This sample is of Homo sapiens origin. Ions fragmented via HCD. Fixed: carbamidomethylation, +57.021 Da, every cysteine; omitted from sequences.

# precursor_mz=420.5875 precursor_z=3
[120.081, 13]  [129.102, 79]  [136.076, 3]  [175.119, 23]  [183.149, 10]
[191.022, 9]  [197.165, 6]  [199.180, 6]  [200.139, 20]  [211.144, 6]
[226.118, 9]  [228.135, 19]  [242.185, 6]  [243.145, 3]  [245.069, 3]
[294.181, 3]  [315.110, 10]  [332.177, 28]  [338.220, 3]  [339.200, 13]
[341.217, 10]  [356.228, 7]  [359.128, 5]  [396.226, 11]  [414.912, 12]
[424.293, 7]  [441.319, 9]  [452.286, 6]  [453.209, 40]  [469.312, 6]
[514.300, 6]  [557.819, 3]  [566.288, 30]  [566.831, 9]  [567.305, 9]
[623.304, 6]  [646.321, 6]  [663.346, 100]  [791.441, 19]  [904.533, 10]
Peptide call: KNLIKPLYDR
Conf.: 99%
Runners-up: nothing close
Modified residues: none; Formula: C58H98N16O15; Intensity explained: 70%; Bonds covered: 7 of 9; Organism: Homo sapiens; Observed mass: 1258.741 Da
Fragment assignments: Imm-Y at 136.076, y1 at 175.119, int(PL-CO) at 183.149, int(NL-CO) at 200.139, int(PL) at 211.144, b2-NH3 at 226.118, int(NL) at 228.135, int(IK) at 242.185, b2 at 243.145, y5²⁺ at 332.177, b3-H2O at 338.220, b3-NH3 at 339.200, int(NLI) at 341.217, b3 at 356.228, y6²⁺ at 396.226, precursor-NH3³⁺ at 414.912, a4 at 441.319, b4-NH3 at 452.286, y3 at 453.209, b4 at 469.312, y9-NH3²⁺ at 557.819, y4 at 566.288, y5-NH3 at 646.321, y5 at 663.346, y6 at 791.441, y7 at 904.533